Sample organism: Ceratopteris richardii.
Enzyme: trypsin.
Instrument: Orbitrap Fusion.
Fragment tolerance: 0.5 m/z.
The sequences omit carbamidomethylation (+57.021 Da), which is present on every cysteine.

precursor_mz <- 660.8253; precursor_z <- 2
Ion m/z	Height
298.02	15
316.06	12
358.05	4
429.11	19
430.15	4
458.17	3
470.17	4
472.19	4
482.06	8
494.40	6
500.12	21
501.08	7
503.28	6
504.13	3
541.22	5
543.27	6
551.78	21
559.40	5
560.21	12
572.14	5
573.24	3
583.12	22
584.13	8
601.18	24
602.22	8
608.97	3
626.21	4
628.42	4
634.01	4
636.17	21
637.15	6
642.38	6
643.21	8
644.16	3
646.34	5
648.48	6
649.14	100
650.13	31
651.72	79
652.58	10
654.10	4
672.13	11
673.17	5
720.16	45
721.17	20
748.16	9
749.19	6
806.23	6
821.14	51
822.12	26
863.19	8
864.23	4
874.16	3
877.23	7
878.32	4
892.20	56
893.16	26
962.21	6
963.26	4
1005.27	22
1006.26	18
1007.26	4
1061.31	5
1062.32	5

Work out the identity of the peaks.
y5 649.14
y6 +A 720.16
y7 +T 821.14
y8 +A 892.20
y9 +I 1005.27
b3 +DSI 316.06
b4 +I 429.11
b5 +A 500.12
b6 +T 601.18
b7 +A 672.13
y8-18 874.16
b3-18 298.02
b5-18 482.06
b6-18 583.12
b7-18 654.10
a5 472.19
parent-18^2 651.72
b4 13C 430.15
b5 13C 501.08
b6-18 13C 584.13
b6 13C 602.22
y5 13C 650.13
b7 13C 673.17
y6 13C 721.17
y7 13C 822.12
y8 13C 893.16

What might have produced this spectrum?
* DSIIATAPFDDR (secure)

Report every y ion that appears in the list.
y5, y6, y7, y8 and y9.

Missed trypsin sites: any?
None were missed.

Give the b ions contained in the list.
b3, b4, b5, b6 and b7.

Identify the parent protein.
PPIase cyclophilin-type domain-containing protein (KP509_25G015100, A0A8T2RQX2), residues 174 to 185.